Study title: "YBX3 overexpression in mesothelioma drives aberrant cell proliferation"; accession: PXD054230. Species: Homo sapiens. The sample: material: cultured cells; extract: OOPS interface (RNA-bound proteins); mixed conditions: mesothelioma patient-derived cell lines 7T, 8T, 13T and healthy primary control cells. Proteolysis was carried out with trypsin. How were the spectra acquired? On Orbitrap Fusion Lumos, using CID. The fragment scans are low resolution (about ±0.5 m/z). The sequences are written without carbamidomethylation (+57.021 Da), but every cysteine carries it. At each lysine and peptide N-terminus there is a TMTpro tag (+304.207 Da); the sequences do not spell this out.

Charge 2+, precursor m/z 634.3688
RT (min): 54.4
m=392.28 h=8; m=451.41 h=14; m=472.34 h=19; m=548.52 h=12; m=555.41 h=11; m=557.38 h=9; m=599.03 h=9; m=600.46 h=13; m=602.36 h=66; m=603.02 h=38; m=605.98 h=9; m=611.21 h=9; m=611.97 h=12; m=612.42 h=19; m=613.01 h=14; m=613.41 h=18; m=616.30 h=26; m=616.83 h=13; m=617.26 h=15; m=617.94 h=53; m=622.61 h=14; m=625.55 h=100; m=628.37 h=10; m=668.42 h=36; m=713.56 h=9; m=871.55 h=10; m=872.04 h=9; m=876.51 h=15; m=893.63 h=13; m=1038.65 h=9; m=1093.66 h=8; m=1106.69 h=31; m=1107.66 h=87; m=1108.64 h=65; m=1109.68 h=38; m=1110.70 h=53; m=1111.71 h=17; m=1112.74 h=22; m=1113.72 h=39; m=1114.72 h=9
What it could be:
  SYLPQTVR (98%)
Modifications: only the fixed ones
Error: -2.1 ppm
Backbone bonds with an ion: 5 of 7
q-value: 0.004
Measured neutral mass: 1266.723 Da
Marked peaks:
600.46	y5+
713.56	y6+
876.51	y7+
392.28	b1+
555.41	b2+
668.42	b3+
893.63	b5+
1093.66	b7+
625.55	precursor-H2O++